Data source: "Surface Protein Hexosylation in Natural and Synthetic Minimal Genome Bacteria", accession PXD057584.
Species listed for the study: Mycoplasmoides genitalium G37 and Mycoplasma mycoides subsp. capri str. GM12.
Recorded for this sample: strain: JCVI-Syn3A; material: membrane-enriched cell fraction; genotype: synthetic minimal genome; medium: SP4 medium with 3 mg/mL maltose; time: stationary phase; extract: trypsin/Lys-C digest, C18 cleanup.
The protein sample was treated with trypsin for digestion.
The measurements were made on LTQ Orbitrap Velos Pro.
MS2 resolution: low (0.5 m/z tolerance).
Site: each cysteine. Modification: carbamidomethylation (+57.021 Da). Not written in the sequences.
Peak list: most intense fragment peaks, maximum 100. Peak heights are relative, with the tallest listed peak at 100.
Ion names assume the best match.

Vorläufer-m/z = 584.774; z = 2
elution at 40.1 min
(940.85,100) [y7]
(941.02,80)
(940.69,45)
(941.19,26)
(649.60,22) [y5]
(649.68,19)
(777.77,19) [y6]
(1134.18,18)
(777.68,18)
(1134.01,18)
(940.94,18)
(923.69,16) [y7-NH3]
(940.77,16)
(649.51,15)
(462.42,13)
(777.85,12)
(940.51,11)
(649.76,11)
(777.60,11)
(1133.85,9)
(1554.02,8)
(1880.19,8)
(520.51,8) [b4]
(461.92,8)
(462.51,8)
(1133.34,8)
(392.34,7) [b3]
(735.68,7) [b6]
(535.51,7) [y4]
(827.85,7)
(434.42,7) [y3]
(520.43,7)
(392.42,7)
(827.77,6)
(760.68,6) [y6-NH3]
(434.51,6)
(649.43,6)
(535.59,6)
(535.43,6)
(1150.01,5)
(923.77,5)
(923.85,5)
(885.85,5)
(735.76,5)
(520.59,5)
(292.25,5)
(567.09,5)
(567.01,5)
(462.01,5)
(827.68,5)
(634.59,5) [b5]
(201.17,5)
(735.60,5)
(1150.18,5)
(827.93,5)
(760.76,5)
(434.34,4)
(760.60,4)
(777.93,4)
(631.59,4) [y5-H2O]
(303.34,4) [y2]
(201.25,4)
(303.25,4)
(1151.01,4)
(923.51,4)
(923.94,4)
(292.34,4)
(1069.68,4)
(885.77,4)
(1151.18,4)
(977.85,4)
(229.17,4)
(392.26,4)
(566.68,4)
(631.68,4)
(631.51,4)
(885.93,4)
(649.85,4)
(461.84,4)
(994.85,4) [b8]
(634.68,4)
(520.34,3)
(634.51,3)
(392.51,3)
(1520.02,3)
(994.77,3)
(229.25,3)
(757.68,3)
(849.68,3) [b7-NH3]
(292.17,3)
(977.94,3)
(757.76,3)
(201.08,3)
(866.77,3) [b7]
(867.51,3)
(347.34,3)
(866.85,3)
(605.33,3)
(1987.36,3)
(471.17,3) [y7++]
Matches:
* DIYQNTMQR (prob. 90%)
Modified residues: none
Molecular formula: C48H77N15O17S
Bond coverage: 7 of 8
From protein: Pyruvate dehydrogenase E1 component subunit alpha (pdhA, A0AAE2EIG2)
Protein positions: 52-60
Precursor neutral mass: 1167.533 Da
Peptide ends: one end was not made by the enzyme
Order not fixed by the main ion series: D1-I2